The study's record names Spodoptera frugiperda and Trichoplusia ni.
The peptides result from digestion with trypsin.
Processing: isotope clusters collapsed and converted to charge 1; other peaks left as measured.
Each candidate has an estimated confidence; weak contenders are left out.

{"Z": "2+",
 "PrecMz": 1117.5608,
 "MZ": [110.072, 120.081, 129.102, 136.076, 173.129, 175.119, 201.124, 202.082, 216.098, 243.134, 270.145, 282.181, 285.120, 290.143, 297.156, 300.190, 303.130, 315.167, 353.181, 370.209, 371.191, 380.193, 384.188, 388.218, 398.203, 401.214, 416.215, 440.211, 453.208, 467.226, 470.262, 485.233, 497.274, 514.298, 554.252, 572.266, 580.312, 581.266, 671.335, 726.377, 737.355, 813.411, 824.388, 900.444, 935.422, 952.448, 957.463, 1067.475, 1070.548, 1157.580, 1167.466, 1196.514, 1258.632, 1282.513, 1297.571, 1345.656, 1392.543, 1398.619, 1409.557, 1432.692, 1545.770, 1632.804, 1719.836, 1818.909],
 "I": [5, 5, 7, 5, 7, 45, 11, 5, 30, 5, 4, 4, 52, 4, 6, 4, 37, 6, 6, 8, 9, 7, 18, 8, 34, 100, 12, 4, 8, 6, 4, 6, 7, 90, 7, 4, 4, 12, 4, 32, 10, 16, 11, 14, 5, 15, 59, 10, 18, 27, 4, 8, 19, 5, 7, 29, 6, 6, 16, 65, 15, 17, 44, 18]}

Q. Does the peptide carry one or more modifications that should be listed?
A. Modifications to report: none.

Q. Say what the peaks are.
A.
y1 +R	175.119
y3 +PE	401.214
y4 +I	514.298
y6 +PD	726.377
y7 +S	813.411
y8 +S	900.444
y9 +G	957.463
y10 +I	1070.548
y11 +S	1157.580
y12 +T	1258.632
y13 +S	1345.656
y14 +S	1432.692
y15 +L	1545.770
y16 +S	1632.804
y17 +S	1719.836
y18 +V	1818.909
b2 +TN	216.098
b3 +S	303.130
b4 +I	416.215
y3-NH3	384.188
b3-H2O	285.120
b4-H2O	398.203
b5-H2O	497.274
b7-H2O	671.335
a4	388.218
int. SI-CO	173.129
int. SI	201.124
int. NS	202.082
int. SIV-H2O	282.181
int. NSI-H2O	297.156
int. SIV	300.190
int. NSI	315.167

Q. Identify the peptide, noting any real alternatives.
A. TNSIVSSLSSTSIGSSPDIPER, 99%

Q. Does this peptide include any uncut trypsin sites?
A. Zero.